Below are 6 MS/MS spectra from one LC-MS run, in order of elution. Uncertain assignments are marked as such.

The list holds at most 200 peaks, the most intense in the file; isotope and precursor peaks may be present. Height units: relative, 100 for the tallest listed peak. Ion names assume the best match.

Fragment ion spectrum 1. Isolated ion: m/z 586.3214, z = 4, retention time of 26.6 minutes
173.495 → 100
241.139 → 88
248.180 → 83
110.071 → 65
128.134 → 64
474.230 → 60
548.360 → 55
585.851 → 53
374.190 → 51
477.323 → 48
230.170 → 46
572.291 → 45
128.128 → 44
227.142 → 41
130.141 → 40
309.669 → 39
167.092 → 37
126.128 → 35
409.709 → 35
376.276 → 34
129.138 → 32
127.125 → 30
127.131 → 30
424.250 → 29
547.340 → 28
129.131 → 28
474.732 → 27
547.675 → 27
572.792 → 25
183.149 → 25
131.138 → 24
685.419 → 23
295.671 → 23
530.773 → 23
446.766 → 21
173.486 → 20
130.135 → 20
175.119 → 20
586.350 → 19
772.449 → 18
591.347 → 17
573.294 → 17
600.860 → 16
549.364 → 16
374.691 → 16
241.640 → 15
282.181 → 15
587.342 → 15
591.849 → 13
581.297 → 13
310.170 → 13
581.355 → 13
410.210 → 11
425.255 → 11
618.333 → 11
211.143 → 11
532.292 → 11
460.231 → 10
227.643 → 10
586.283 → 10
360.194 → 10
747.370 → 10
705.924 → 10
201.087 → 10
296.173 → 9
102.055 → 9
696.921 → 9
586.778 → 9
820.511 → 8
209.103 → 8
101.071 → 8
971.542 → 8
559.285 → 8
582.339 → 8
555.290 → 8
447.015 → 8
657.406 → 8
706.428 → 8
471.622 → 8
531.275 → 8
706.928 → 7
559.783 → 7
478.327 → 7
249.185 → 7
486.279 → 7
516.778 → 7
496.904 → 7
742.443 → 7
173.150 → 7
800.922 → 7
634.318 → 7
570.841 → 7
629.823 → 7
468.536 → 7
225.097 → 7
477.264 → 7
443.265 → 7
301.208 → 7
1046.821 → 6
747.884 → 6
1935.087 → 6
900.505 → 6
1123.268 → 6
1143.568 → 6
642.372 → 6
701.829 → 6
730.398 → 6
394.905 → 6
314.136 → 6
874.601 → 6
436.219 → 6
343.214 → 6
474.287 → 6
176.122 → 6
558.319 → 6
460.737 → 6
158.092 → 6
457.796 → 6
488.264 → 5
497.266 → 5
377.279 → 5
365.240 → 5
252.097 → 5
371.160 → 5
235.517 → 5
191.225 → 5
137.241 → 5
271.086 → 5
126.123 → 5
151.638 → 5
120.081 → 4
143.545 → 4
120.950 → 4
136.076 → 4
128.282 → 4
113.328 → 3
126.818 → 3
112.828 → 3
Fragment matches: 101.071 -> imm Q, 102.055 -> imm E, 110.071 -> imm H, 126.123 -> tag reporter, 126.128 -> tag reporter, 127.125 -> tag reporter, 127.131 -> tag reporter, 128.128 -> tag reporter, 128.134 -> tag reporter, 129.131 -> tag reporter, 129.138 -> tag reporter, 130.135 -> tag reporter, 130.141 -> tag reporter, 131.138 -> tag reporter, 230.170 -> intact tag, 282.181 -> internal-PLA, 309.669 -> b3^2, 310.170 -> b3^2 iso1, 343.214 -> y4^2, 374.190 -> b4^2, 374.691 -> b4^2 iso1, 376.276 -> y1, 377.279 -> y1 iso1, 409.709 -> b5^2, 410.210 -> b5^2 iso1, 424.250 -> b2, 425.255 -> b2 iso1, 474.230 -> b6^2, 474.732 -> b6^2 iso1, 477.323 -> y2, 478.327 -> y2 iso1, 486.279 -> y7^2, 530.773 -> b7^2, 531.275 -> b7^2 iso1, 548.360 -> y3, 549.364 -> y3 iso1, 572.291 -> b8-18^2, 572.792 -> b8-18^2 iso1, 573.294 -> b8-18^2 iso2, 581.297 -> b8^2, 582.339 -> y9-18^2, 591.347 -> y9^2, 591.849 -> y9^2 iso1, 618.333 -> b3, 629.823 -> b9^2, 685.419 -> y4, 747.370 -> b4, 772.449 -> y5, 900.505 -> y6, 971.542 -> y7, 1143.568 -> b8-18
Best candidate: [TMT6plex]-GHH[Carbamidomethyl]EAELTPLAQSHATK[TMT6plex], fair

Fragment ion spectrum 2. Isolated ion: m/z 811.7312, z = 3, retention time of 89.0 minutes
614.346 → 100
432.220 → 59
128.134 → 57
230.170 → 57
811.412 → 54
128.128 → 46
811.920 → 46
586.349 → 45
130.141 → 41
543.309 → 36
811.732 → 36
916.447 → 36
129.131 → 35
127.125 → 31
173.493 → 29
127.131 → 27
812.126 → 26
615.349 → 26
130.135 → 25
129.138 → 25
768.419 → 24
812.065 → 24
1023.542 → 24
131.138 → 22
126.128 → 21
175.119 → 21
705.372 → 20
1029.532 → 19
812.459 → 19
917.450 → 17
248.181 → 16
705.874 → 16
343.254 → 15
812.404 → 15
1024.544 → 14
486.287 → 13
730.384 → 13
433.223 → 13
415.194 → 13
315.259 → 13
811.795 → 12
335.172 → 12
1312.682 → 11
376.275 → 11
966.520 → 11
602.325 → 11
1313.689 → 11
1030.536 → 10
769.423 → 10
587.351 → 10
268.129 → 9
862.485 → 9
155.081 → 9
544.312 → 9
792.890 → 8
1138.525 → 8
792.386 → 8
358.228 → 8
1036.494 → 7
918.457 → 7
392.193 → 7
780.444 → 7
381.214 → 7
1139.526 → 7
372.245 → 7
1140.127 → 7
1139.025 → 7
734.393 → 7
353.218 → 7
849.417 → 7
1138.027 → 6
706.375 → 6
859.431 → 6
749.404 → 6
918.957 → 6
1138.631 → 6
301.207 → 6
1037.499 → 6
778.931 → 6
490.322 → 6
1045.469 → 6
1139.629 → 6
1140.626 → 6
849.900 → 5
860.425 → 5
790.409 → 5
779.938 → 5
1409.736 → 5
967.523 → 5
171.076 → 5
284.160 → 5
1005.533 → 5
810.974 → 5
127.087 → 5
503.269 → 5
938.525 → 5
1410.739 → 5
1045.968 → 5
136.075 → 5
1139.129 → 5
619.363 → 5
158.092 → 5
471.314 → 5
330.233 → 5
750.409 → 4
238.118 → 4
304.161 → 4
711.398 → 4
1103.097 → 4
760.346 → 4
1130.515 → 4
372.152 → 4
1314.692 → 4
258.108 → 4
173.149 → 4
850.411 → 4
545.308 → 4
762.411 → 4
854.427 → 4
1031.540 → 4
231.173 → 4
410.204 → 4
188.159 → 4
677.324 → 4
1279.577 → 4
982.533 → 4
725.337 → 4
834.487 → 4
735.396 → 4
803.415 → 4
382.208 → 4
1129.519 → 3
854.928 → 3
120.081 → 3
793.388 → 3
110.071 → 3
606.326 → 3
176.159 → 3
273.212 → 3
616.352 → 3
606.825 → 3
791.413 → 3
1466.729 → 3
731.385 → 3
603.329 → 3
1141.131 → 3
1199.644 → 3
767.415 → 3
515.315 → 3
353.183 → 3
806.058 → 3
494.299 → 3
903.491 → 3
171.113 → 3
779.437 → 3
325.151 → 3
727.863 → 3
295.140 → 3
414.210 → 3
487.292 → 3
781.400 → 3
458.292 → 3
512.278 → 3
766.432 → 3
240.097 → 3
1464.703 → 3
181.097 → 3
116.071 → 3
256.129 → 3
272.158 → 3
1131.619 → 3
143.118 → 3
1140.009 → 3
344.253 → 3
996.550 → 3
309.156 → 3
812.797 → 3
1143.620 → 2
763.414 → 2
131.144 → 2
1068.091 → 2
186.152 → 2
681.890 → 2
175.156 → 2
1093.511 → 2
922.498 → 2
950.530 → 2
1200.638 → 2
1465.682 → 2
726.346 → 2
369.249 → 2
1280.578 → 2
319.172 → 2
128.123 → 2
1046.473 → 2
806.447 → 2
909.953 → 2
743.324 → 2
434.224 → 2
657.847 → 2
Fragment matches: 120.081 -> imm F, 126.128 -> tag reporter, 127.125 -> tag reporter, 127.131 -> tag reporter, 128.123 -> tag reporter, 128.128 -> tag reporter, 128.134 -> tag reporter, 129.131 -> tag reporter, 129.138 -> tag reporter, 130.135 -> tag reporter, 130.141 -> tag reporter, 131.138 -> tag reporter, 131.144 -> tag reporter, 136.075 -> imm Y, 158.092 -> y1-17, 175.119 -> y1, 230.170 -> intact tag, 231.173 -> intact tag iso1, 315.259 -> a1, 343.254 -> b1, 490.322 -> b2, 606.326 -> y7^2, 606.825 -> y7^2 iso1, 619.363 -> b3, 725.337 -> y5, 726.346 -> y5 iso1, 727.863 -> y9^2, 734.393 -> b4, 735.396 -> b4 iso1, 781.400 -> b9-17^2, 792.386 -> y10^2, 792.890 -> y10^2 iso1, 793.388 -> y10^2 iso2, 849.417 -> b5, 849.900 -> y11^2, 854.427 -> b10^2, 854.928 -> b10^2 iso1, 1045.469 -> y14^2, 1045.968 -> y14^2 iso1, 1046.473 -> y14^2 iso2
Best candidate: [TMT6plex]-LFEDDENEK[TMT6plex]EQYC[Carbamidomethyl]VR as its M+1 isotope, good
Elemental formula: C99[13C]8H164N24[15N]2O36S; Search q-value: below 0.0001

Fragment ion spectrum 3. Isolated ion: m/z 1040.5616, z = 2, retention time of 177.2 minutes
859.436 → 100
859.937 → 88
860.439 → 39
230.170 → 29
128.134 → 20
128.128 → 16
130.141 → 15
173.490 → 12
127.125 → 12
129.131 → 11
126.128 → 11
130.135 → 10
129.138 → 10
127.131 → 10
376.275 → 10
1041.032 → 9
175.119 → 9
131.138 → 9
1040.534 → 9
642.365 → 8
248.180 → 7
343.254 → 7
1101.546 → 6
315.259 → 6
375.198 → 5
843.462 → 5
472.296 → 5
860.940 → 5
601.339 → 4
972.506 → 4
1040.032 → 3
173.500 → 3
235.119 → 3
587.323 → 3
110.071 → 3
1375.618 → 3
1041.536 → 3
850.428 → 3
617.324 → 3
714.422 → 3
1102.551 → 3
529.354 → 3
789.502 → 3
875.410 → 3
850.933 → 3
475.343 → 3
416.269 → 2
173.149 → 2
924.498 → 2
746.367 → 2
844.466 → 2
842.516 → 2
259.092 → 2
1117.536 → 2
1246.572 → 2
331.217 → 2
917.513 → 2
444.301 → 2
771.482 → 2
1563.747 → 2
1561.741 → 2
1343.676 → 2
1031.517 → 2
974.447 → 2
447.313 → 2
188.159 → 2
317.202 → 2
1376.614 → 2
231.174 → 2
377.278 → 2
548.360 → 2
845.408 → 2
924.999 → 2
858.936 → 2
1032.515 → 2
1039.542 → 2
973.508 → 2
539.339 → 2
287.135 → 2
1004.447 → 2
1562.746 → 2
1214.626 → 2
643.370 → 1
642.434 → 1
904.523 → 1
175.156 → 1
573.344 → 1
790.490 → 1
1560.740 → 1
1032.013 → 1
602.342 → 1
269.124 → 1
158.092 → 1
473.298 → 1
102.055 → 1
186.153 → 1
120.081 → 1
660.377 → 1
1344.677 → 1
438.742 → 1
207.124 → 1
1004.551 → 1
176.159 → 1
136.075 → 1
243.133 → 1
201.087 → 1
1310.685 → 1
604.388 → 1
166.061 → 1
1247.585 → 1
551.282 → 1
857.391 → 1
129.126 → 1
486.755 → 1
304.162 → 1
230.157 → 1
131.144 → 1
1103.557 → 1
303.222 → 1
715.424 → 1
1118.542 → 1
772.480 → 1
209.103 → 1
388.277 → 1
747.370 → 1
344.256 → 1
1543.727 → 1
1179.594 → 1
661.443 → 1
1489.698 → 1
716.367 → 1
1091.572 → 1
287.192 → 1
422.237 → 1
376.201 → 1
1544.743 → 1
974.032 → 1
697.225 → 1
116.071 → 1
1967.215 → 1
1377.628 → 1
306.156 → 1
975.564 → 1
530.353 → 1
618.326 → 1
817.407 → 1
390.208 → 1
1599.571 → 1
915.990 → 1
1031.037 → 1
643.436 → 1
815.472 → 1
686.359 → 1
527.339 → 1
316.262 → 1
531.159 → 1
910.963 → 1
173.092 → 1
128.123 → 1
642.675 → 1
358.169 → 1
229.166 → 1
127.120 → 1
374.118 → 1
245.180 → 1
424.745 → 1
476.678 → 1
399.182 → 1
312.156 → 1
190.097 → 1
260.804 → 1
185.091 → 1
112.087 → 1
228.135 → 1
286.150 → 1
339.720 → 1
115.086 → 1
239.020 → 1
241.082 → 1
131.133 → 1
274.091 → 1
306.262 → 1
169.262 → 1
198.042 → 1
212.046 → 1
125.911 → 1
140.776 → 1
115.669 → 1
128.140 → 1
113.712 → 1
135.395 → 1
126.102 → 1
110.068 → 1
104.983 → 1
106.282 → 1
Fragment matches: 102.055 -> imm E, 126.128 -> tag reporter, 127.120 -> tag reporter, 127.125 -> tag reporter, 127.131 -> tag reporter, 128.123 -> tag reporter, 128.128 -> tag reporter, 128.134 -> tag reporter, 128.140 -> tag reporter, 129.126 -> tag reporter, 129.131 -> tag reporter, 129.138 -> tag reporter, 130.135 -> tag reporter, 130.141 -> tag reporter, 131.133 -> tag reporter, 131.138 -> tag reporter, 131.144 -> tag reporter, 230.170 -> intact tag, 231.174 -> intact tag iso1, 241.082 -> internal-EE-18, 243.133 -> internal-EI, 259.092 -> internal-EE, 315.259 -> a1, 316.262 -> a1 iso1, 343.254 -> b1, 344.256 -> b1 iso1, 376.275 -> y1, 377.278 -> y1 iso1, 444.301 -> a2, 472.296 -> b2, 473.298 -> b2 iso1, 475.343 -> y2, 573.344 -> a3, 601.339 -> b3, 602.342 -> b3 iso1, 972.506 -> b6, 973.508 -> b6 iso1
Best candidate: [TMT6plex]-LEEEEISSEEISVK[TMT6plex] as its M+1 isotope, fair

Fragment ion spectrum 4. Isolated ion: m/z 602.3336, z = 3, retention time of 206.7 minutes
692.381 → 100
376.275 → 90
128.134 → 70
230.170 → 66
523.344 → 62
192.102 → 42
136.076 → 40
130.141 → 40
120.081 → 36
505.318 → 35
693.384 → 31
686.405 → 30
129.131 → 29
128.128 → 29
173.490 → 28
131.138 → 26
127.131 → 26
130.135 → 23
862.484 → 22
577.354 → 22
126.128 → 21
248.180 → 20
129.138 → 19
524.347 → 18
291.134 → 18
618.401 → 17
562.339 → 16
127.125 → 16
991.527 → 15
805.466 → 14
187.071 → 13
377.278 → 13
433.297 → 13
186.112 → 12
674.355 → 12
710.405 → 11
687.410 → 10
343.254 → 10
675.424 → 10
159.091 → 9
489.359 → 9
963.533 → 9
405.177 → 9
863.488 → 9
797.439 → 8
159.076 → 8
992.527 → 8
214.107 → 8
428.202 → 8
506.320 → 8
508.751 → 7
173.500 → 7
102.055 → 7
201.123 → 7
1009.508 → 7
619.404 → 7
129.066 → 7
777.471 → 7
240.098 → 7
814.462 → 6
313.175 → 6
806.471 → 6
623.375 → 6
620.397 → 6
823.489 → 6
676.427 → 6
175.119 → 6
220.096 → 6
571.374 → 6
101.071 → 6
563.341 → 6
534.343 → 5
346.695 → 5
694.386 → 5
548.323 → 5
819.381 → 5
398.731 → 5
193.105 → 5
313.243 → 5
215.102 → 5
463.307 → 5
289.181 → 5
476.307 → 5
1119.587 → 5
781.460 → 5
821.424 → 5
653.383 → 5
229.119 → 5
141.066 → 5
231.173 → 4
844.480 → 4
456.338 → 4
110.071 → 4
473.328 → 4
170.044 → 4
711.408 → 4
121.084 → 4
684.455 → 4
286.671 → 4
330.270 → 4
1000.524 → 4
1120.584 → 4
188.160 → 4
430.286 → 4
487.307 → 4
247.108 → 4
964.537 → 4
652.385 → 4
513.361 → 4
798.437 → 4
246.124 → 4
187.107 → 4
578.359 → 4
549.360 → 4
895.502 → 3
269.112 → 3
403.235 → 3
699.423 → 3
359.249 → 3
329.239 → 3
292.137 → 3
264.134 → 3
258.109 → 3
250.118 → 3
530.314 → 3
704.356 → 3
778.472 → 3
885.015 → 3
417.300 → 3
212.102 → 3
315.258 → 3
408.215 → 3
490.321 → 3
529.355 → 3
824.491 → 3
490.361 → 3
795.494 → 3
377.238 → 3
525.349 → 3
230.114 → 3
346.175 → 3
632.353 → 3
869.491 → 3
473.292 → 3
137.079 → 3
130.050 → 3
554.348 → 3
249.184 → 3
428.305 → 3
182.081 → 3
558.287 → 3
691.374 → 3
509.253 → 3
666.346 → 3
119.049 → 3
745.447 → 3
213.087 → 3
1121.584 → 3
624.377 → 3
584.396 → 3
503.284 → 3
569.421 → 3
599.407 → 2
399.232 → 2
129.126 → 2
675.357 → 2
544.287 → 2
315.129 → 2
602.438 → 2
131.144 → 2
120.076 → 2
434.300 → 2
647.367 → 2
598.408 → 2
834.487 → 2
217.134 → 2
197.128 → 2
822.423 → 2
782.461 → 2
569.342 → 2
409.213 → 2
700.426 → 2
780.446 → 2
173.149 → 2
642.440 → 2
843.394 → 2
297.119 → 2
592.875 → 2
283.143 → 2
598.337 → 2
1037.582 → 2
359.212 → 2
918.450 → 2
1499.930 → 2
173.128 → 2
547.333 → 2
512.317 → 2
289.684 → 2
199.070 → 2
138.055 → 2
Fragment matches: 101.071 -> imm Q, 102.055 -> imm E, 120.081 -> imm F, 121.084 -> imm F iso1, 126.128 -> tag reporter, 127.125 -> tag reporter, 127.131 -> tag reporter, 128.128 -> tag reporter, 128.134 -> tag reporter, 129.126 -> tag reporter, 129.131 -> tag reporter, 129.138 -> tag reporter, 130.135 -> tag reporter, 130.141 -> tag reporter, 131.138 -> tag reporter, 131.144 -> tag reporter, 136.076 -> imm Y, 137.079 -> imm Y iso1, 159.076 -> internal-GE-28, 187.071 -> internal-GE, 201.123 -> internal-DL-28, 229.119 -> internal-DL, 230.114 -> internal-EQ-28, 230.170 -> intact tag, 231.173 -> intact tag iso1, 240.098 -> internal-EQ-18, 258.109 -> internal-EQ, 289.181 -> b2^2, 289.684 -> b2^2 iso1, 297.119 -> internal-GEQ-18, 315.129 -> internal-GEQ, 346.695 -> b3^2, 359.249 -> y1-17, 376.275 -> y1, 377.238 -> b1, 377.278 -> y1 iso1, 403.235 -> b4^2, 523.344 -> y2, 524.347 -> y2 iso1, 525.349 -> y2 iso2, 549.360 -> a2, 577.354 -> b2, 578.359 -> b2 iso1, 686.405 -> y3, 687.410 -> y3 iso1, 692.381 -> b3, 693.384 -> b3 iso1, 694.386 -> b3 iso2, 777.471 -> a4, 778.472 -> a4 iso1, 797.439 -> y4-17, 798.437 -> y4-17 iso1, 805.466 -> b4, 806.471 -> b4 iso1, 814.462 -> y4, 834.487 -> a5, 844.480 -> b5-18, 862.484 -> b5, 863.488 -> b5 iso1, 963.533 -> a6, 964.537 -> a6 iso1, 991.527 -> b6, 992.527 -> b6 iso1, 1000.524 -> y6, 1119.587 -> b7, 1120.584 -> b7 iso1, 1121.584 -> b7 iso2
Best candidate: [TMT6plex]-FK[Lactyl]DLGEQYFK[TMT6plex], fair

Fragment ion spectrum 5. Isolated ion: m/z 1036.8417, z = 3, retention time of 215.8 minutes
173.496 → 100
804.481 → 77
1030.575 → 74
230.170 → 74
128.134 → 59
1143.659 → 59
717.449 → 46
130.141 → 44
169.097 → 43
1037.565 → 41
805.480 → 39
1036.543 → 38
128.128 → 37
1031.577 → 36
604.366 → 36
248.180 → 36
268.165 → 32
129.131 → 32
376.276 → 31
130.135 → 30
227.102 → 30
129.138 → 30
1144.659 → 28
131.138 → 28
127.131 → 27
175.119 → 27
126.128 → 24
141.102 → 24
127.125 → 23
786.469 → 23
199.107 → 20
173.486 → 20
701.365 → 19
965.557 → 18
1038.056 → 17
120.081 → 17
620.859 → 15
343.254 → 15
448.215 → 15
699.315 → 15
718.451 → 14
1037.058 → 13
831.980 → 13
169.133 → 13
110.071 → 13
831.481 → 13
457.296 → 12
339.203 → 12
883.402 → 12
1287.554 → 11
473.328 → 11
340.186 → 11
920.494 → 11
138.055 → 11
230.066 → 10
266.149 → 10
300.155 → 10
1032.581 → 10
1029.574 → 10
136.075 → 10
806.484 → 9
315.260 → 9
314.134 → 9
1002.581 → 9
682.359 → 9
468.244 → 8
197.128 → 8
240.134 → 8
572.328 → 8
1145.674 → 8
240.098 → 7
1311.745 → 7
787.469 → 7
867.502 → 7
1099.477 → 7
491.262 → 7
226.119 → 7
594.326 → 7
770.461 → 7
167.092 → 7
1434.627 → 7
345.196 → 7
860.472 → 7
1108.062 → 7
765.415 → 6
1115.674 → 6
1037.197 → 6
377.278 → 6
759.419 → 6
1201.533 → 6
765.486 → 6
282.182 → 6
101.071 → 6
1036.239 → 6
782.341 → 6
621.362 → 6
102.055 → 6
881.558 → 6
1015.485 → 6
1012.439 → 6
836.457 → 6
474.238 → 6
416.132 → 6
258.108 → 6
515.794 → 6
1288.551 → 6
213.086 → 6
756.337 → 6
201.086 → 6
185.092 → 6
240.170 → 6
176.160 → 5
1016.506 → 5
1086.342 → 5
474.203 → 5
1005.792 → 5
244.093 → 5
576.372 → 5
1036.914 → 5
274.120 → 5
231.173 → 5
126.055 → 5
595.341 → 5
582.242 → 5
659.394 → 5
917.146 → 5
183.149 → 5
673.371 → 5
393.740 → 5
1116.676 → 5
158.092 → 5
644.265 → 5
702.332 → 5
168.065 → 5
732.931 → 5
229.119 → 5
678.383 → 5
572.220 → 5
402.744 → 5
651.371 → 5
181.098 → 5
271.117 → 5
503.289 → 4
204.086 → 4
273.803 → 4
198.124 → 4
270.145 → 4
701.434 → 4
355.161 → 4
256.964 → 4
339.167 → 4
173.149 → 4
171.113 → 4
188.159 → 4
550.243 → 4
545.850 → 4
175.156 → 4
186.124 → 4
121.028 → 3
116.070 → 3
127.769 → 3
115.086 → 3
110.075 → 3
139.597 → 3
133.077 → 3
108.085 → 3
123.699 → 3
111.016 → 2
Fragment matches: 102.055 -> imm E, 110.071 -> imm H, 120.081 -> imm F, 126.128 -> tag reporter, 127.125 -> tag reporter, 127.131 -> tag reporter, 128.128 -> tag reporter, 128.134 -> tag reporter, 129.131 -> tag reporter, 129.138 -> tag reporter, 130.135 -> tag reporter, 130.141 -> tag reporter, 131.138 -> tag reporter, 158.092 -> y1-17, 175.119 -> y1, 230.170 -> intact tag, 231.173 -> intact tag iso1, 268.165 -> internal-PAV, 282.182 -> internal-LPA, 300.155 -> internal-VAE, 314.134 -> internal-SPE, 315.260 -> a1, 339.203 -> internal-PAVA, 340.186 -> internal-PEL, 343.254 -> b1, 448.215 -> y4, 457.296 -> b2, 468.244 -> internal-PAVAE, 474.203 -> y8^2, 550.243 -> y10-64^2, 576.372 -> a3, 582.242 -> y10^2, 604.366 -> b3, 699.315 -> y6, 717.449 -> b4, 718.451 -> b4 iso1, 786.469 -> b5-18, 787.469 -> b5-18 iso1, 804.481 -> b5, 805.480 -> b5 iso1, 806.484 -> b5 iso2, 883.402 -> y8-64, 1002.581 -> a7, 1012.439 -> y9-64, 1030.575 -> b7, 1031.577 -> b7 iso1, 1032.581 -> b7 iso2, 1099.477 -> y10-64, 1143.659 -> b8, 1144.659 -> b8 iso1, 1287.554 -> y12-64, 1288.551 -> y12-64 iso1, 1311.745 -> b10, 1434.627 -> y13-64
Best candidate: [TMT6plex]-LNFLSPELPAVAEFSTSETM[Oxidation]GH[Carbamidomethyl]SADR, fair

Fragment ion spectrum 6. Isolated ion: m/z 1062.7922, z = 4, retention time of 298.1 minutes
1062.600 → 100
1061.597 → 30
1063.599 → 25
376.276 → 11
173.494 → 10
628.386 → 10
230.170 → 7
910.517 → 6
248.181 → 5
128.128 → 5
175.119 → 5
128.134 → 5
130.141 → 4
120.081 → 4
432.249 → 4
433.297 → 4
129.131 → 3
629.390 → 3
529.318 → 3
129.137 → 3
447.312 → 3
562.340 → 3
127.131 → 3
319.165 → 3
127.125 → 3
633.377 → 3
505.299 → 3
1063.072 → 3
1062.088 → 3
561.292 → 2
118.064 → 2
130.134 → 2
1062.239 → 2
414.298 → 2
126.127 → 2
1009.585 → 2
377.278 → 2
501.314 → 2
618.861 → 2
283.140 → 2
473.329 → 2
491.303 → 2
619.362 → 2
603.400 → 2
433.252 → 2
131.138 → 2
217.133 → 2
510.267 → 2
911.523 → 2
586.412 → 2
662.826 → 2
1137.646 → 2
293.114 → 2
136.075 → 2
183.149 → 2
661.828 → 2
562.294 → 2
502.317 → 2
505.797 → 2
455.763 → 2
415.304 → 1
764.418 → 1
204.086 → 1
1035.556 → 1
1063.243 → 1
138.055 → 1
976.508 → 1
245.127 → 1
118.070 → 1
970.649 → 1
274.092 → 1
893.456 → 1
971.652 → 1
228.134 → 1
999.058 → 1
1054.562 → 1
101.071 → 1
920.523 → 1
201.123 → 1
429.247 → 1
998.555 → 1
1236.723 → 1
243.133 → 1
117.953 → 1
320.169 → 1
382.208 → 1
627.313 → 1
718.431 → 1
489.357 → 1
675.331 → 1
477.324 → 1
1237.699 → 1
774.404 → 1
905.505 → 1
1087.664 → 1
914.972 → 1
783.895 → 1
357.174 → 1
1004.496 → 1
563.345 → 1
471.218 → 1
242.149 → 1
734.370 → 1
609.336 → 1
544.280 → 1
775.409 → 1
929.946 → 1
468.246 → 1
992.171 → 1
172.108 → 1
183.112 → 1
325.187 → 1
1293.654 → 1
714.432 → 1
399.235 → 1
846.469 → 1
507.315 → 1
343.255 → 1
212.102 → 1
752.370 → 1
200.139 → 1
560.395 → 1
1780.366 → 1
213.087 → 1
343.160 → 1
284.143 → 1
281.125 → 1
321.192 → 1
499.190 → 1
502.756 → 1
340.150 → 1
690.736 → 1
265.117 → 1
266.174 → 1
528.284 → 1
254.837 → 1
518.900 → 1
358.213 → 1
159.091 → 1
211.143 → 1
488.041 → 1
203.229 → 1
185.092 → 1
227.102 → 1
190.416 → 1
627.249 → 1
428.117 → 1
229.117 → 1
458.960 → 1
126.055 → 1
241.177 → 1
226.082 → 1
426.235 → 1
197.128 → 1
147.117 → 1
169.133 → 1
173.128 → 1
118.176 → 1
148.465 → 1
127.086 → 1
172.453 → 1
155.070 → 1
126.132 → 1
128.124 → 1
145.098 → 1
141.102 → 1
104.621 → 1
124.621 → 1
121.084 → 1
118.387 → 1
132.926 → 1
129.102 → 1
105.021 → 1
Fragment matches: 101.071 -> imm Q, 126.127 -> tag reporter, 126.132 -> tag reporter, 127.125 -> tag reporter, 127.131 -> tag reporter, 128.124 -> tag reporter, 128.128 -> tag reporter, 128.134 -> tag reporter, 129.131 -> tag reporter, 129.137 -> tag reporter, 130.134 -> tag reporter, 130.141 -> tag reporter, 131.138 -> tag reporter, 136.075 -> imm Y, 230.170 -> intact tag, 283.140 -> internal-PGQ, 284.143 -> internal-PGQ iso1, 376.276 -> y1, 377.278 -> y1 iso1, 382.208 -> internal-VPGQ, 426.235 -> internal-LQPS, 468.246 -> internal-ELQP, 491.303 -> y2, 510.267 -> internal-PGQVQ, 529.318 -> b3, 562.340 -> y3, 563.345 -> y3 iso1, 609.336 -> internal-PGQVQV, 628.386 -> b4, 629.390 -> b4 iso1, 633.377 -> y4, 764.418 -> y5, 893.456 -> y6, 910.517 -> b7, 911.523 -> b7 iso1, 1009.585 -> b8, 1137.646 -> b9, 1236.723 -> b10
Best candidate: [TMT6plex]-AIDVPGQVQVYELQPSSLETDQPLQEIM[Oxidation]EMAADK[TMT6plex] as its M+1 isotope, fair; [TMT6plex]-AIDVPGQVQVYELQP[Oxidation]SSLETDQPLQEIMEMAADK[TMT6plex] as its M+1 isotope, speculative; [TMT6plex]-AIDVPGQVQVYELQPSSLETDQP[Oxidation]LQEIMEMAADK[TMT6plex] as its M+1 isotope, speculative
Protein's organism: Sus scrofa

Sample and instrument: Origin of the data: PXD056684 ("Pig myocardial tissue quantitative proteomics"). Derived from Sus scrofa domesticus. Sample details: strain: Large White; material: myocardial tissue. The protein sample was treated with trypsin for digestion. Precursors were fragmented using HCD; instrument: Orbitrap Fusion.